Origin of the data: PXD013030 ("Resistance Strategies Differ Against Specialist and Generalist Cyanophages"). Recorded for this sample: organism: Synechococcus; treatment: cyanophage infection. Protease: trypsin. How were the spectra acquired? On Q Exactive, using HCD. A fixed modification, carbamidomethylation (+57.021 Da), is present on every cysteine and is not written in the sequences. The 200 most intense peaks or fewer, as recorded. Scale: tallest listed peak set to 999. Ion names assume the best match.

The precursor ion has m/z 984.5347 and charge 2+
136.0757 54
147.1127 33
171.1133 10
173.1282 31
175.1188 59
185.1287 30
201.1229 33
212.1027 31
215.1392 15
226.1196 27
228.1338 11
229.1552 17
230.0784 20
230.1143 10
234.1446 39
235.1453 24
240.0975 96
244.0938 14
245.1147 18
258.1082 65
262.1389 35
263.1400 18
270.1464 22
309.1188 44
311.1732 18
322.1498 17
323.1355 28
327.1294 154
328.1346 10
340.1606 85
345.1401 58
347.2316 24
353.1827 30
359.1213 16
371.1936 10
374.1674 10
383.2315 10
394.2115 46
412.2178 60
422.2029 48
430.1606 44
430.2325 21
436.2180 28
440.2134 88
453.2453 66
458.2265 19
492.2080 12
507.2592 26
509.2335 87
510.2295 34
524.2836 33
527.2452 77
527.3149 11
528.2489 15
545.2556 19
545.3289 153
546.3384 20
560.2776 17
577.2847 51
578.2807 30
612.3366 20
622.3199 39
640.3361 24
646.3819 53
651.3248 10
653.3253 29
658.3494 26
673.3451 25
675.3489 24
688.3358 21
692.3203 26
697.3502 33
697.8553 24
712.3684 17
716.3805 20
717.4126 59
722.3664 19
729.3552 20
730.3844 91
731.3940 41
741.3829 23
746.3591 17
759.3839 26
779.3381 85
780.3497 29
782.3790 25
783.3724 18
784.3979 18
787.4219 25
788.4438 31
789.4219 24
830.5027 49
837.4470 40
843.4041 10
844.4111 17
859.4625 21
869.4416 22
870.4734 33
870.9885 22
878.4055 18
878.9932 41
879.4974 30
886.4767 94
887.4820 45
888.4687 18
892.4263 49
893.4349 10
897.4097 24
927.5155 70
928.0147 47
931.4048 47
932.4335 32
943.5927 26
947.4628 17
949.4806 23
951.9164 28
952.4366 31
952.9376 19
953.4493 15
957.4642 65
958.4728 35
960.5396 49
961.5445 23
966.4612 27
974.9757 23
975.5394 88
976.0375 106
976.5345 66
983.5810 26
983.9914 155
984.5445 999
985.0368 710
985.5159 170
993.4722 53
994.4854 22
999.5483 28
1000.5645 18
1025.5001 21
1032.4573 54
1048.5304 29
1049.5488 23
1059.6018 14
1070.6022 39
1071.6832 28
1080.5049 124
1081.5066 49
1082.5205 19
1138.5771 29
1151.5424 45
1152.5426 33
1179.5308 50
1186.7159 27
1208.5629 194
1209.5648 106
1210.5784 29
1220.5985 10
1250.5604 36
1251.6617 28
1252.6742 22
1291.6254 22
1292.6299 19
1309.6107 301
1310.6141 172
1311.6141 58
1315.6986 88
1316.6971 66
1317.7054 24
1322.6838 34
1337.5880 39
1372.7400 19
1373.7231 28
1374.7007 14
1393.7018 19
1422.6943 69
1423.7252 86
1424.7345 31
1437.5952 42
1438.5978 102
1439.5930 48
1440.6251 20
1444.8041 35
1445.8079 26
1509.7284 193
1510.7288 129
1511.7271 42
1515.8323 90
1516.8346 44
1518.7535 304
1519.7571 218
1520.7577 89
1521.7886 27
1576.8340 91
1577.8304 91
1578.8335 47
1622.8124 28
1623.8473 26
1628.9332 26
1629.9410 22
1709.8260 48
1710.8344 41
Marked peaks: 147.11 [y1], 212.10 [b2], 234.14 [y2], 270.15 [internal-ATP], 322.15 [b3-H2O], 323.14 [b3-NH3], 340.16 [b3], 347.23 [y3], 371.19 [internal-ATPT], 383.23 [internal-LATP], 436.22 [b4-NH3], 453.25 [b4], 507.26 [b5-NH3], 524.28 [b5], 527.31 [y5-H2O], 545.33 [y5], 646.38 [y6], 653.33 [b6], 712.37 [b13^2+], 717.41 [y7], 782.38 [b7], 830.50 [y8], 859.46 [b16-NH3^2+], 870.47 [y16-NH3^2+], 878.99 [y16^2+], 879.50 [y16^2+ isotope], 897.41 [b8], 927.52 [y17^2+], 928.01 [y17^2+ isotope], 943.59 [y9], 975.54 [p-H2O^2+], 976.04 [p-H2O^2+ isotope], 976.53 [p-H2O^2+ 2nd isotope], 984.54 [p^2+], 1025.50 [b9], 1071.68 [y10], 1138.58 [b10], 1186.72 [y11], 1251.66 [b11], 1252.67 [b11 isotope], 1322.68 [b12], 1423.73 [b13], 1424.73 [b13 isotope], 1444.80 [y13], 1445.81 [y13 isotope], 1515.83 [y14], 1516.83 [y14 isotope], 1628.93 [y15], 1629.94 [y15 isotope]
Peptide candidates:
1) NPQLAEEDKILATPTLSK | 99%
Chemical formula: C86H146N22O30; Theoretical neutral mass: 1967.0575 Da; Explained intensity: 28%; Bonds covered: 16 of 17; Order not fixed by the main ion series: P14-T15